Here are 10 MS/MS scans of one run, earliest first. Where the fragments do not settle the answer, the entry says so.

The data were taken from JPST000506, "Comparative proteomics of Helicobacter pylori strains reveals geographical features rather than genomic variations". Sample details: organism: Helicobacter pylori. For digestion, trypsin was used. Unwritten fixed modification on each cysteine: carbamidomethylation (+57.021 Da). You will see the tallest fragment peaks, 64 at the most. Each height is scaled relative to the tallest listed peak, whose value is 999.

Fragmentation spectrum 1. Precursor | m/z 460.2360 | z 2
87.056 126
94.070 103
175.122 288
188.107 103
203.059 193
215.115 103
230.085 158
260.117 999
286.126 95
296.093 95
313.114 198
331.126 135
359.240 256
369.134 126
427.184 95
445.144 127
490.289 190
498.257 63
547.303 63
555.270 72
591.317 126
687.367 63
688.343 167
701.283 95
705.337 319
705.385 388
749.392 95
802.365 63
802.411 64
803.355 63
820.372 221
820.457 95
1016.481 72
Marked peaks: Imm-N 87.056; y1 175.122; y3 359.240; y4 490.289; y6-H2O 687.367; y6-NH3 688.343; y6 705.385; y7-H2O 802.411
First choice: VDNTMALR - near certain

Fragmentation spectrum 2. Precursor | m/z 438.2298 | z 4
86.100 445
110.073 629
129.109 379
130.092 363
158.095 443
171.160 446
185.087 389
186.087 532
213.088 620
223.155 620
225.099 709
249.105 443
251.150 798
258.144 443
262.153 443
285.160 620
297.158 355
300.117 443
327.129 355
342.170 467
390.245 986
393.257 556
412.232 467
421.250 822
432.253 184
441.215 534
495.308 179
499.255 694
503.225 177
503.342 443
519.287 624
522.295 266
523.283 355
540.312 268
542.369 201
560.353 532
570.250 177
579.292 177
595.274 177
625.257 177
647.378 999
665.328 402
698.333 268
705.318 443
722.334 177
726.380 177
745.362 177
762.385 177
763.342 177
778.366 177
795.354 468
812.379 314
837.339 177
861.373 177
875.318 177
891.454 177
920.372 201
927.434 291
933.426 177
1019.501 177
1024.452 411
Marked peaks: Imm-H 110.073; a2 158.095; b2 186.087; y2-NH3 258.144; b3 285.160; internal-PDN 327.129; y9³⁺ 342.170; y3 412.232; y4 499.255; b6-H2O 522.295; b6-NH3 523.283; b6 540.312; y8 927.434
First choice: NAVVVGVSPDNAQSHQK - very likely

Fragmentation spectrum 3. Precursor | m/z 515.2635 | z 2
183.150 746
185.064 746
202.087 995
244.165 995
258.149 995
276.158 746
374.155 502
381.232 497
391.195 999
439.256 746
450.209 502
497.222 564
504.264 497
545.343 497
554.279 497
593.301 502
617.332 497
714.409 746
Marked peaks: y2-H2O 258.149; y2 276.158; y3-NH3 374.155; internal-PLID 439.256; y4 504.264; y6 714.409
First choice: SNNPLIDEK - very likely

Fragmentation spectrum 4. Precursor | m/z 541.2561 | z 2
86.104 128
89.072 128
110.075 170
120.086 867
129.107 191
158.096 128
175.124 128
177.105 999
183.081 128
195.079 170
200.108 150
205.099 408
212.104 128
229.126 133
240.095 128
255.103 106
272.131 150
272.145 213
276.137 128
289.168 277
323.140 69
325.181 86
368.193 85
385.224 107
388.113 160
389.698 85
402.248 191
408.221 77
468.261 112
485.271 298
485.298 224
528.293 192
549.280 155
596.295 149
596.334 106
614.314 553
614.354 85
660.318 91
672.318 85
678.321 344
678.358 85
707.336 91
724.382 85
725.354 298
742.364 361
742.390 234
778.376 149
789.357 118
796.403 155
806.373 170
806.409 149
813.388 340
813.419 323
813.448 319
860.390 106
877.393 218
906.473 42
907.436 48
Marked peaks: a2 177.105; b2 205.099; y2-NH3 272.131; b3 276.137; y3-NH3 385.224; y3 402.248; y4 549.280; y5-H2O 660.318; y5 678.321; y6-NH3 789.357; y6 806.373; y7-CH4SO 813.419; y7-NH3 860.390
First choice: GFAQEM[+15.9949]LNR - near certain

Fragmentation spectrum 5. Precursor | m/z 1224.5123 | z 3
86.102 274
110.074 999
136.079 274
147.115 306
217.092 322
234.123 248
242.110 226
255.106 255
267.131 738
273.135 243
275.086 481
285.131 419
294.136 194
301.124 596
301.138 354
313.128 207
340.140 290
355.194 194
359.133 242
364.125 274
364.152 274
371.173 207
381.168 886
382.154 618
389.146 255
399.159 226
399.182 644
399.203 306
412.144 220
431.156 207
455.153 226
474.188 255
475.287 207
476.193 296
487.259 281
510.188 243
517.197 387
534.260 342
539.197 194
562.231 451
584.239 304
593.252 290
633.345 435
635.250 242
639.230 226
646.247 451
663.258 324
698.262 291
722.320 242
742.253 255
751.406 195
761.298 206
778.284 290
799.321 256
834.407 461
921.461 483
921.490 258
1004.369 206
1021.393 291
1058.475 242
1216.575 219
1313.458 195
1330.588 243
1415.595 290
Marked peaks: Imm-H 110.074; y1 147.115; a2 234.123; b3-H2O 381.168; b3-NH3 382.154; b3 399.182; y4 475.287; b4 562.231; y6 633.345; b5-NH3 646.247; b6-NH3 761.298; y9 921.461; b8-NH3 1004.369; b8 1021.393; y12 1216.575
First choice: NFHYTDENGNGTTINCGGSTNSNGTHSSNGTNTLK - toss-up

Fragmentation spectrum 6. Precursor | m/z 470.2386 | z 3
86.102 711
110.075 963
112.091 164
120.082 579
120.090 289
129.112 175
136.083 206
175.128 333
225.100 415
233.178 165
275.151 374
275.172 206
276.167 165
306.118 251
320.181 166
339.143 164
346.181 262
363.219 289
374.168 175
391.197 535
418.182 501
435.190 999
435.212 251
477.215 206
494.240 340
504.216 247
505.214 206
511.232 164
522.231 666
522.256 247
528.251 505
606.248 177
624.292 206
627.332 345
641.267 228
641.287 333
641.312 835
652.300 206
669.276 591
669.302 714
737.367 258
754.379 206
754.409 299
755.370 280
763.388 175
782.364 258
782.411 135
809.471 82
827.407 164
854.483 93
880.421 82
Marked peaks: Imm-F 120.082; a1 129.112; y3-NH3 374.168; y3 391.197; b3 435.190; a4 494.240; b4-H2O 504.216; b4-NH3 505.214; y4-NH3 511.232; b4 522.231; y4 528.251; y5 627.332; b5 669.302
First choice: RYDSFIVHSER - near certain

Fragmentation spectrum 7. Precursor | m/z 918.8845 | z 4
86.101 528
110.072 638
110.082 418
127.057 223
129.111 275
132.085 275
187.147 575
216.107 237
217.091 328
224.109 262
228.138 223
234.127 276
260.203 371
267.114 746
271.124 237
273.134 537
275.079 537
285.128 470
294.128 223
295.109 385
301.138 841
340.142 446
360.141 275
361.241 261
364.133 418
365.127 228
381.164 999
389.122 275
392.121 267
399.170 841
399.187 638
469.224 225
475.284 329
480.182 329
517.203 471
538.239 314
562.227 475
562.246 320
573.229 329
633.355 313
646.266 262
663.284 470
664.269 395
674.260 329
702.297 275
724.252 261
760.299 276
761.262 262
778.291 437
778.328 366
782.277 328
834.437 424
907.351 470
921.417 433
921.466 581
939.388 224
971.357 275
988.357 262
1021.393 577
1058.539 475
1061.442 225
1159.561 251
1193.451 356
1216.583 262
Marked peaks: Imm-H 110.072; a2 234.127; internal-CGG 275.079; y3 361.241; b3-H2O 381.164; internal-NCGG 389.122; b3 399.170; y4 475.284; internal-HYTD 517.203; b4 562.246; y6 633.355; b5-NH3 646.266; b5 663.284; b6-H2O 760.299; y8 834.437; b7 907.351; y9 921.466; b17-H2O²⁺ 939.388; b8 1021.393; y11 1159.561; y12 1216.583
First choice: NFHYTDENGNGTTINCGGSTNSDGTHSSNGTNTLK - very likely

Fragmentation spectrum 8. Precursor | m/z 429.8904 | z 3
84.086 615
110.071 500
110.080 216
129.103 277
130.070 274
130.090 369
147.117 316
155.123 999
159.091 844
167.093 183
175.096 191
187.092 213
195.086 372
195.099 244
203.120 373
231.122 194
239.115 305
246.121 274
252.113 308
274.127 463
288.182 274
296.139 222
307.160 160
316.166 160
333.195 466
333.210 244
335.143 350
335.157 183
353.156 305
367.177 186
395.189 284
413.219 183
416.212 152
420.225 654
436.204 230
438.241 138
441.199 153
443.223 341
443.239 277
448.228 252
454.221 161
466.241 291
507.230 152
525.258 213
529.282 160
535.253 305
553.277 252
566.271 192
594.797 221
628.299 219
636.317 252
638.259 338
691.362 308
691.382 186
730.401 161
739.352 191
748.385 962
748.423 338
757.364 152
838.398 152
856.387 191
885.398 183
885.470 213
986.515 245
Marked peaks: Imm-H 110.071; y1-H2O 129.103; Imm-W 159.091; a2 203.120; b2 231.122; internal-HGG 252.113; internal-THG 296.139; y2-NH3 316.166; y2 333.195; internal-ATHG 367.177; y3 420.225; y8²⁺ 443.239; y10²⁺ 529.282; y11²⁺ 594.797; y6 691.382; y7-H2O 730.401; y7 748.385; y8 885.470; y9 986.515
First choice: VMATHGGTISWK - near certain

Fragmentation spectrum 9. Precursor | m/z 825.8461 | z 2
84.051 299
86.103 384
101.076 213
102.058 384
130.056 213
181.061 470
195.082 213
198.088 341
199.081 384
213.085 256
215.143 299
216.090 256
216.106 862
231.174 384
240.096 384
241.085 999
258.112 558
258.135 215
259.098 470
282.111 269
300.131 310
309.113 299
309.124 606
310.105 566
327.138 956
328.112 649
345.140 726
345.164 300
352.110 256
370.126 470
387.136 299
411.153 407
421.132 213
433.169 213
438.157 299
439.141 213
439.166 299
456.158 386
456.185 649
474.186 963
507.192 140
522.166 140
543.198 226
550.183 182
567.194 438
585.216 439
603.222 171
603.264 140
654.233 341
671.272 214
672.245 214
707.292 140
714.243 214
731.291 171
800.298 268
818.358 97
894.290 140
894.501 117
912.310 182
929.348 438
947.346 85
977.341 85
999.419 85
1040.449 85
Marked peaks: y2 231.174; b3-NH3 328.112; b3 345.140; b4 474.186; b5-H2O 585.216; b5 603.222; b6-H2O 672.245; b7-H2O 800.298; b8-H2O 929.348; b8 947.346
First choice: ESQEESQEESQELV - very likely

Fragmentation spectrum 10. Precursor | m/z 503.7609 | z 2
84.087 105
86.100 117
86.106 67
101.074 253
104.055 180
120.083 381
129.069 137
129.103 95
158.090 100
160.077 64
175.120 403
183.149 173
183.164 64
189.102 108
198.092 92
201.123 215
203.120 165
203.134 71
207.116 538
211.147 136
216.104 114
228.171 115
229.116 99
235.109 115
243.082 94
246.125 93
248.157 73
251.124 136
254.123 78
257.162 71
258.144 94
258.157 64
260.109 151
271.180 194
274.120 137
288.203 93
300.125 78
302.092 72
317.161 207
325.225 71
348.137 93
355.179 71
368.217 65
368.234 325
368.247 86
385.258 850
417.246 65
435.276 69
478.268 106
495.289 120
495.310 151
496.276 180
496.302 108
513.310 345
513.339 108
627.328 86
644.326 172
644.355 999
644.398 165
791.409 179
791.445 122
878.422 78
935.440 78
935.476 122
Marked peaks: Imm-M 104.055; Imm-F 120.083; y1-NH3 158.090; y1 175.120; internal-SF 235.109; y4²⁺ 257.162; internal-MQ 260.109; y2-NH3 271.180; y2 288.203; y3-NH3 368.234; y3 385.258; y4 513.310; y5-NH3 627.328; y5 644.355; y6 791.409; y8 935.476
First choice: AGSFMQPLR - near certain